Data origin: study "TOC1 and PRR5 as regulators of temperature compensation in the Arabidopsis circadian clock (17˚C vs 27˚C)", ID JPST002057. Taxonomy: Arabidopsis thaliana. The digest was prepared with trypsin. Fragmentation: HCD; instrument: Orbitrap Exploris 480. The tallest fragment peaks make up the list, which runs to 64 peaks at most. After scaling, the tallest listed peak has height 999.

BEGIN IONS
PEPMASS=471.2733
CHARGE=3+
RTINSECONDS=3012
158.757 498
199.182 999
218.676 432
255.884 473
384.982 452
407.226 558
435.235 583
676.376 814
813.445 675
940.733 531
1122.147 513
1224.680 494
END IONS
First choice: LLATSLHQLPYR [0.90]
Precursor mass error: -0.2 ppm | Share of listed intensity explained: 52% | Bonds covered: 3 of 11 | Order not fixed by the main ion series: L1-L6, Q8-L9, P10-R12
Ion assignments: a2 at 199.182, y5 at 676.376, y6 at 813.445, y3 at 435.235, y6^2 at 407.226